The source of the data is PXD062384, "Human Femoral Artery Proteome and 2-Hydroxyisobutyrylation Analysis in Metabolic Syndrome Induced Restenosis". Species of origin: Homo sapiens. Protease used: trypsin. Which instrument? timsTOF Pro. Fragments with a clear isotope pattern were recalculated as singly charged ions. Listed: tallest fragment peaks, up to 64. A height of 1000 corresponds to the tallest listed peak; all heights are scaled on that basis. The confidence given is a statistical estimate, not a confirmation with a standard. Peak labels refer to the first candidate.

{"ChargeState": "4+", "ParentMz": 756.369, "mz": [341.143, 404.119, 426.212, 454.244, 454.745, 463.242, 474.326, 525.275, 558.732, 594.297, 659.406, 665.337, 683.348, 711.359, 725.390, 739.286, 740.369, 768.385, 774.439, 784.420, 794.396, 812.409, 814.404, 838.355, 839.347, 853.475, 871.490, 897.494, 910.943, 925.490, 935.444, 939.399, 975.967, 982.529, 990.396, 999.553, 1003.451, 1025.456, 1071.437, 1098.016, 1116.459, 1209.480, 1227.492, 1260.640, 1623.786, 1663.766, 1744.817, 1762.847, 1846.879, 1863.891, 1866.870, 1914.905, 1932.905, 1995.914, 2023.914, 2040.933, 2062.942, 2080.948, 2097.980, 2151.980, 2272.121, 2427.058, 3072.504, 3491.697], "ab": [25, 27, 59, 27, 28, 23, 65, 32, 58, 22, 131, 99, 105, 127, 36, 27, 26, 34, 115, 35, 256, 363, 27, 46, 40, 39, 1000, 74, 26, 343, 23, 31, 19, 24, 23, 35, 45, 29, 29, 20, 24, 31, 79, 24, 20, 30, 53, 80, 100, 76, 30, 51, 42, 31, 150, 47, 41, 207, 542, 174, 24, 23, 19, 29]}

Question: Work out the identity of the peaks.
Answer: {"474.33": "y4", "659.41": "y6 +GQ", "774.44": "y7 +D", "871.49": "y8 +P", "999.55": "y9 +Q", "1260.64": "y11 +TC[+57.0215]", "2097.98": "y18", "426.21": "b4", "525.28": "b5 +V", "711.36": "b6 +W", "812.41": "b7 +T", "925.49": "b8 +L", "463.24": "b8(2+)", "1663.77": "b14", "1762.85": "b15 +V", "1863.89": "b16 +T", "2023.91": "b17 +C[+57.0215]", "2151.98": "b18 +Q", "853.48": "y8-H2O", "982.53": "y9-NH3", "2080.95": "y18-NH3", "794.40": "b7-H2O", "454.24": "b8-H2O(2+)", "1744.82": "b15-H2O", "1846.88": "b16-NH3", "1003.45": "b17-H2O(2+)", "897.49": "a8", "1995.91": "a17", "739.29": "internal-PDQC[+57.0215]HT", "454.75": "b8-H2O(2+)+i"}

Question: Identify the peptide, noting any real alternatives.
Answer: RPGDVWTLPDQC[+57.0215]HTVTC[+57.0215]QPDGQTLLK (confidence 99%)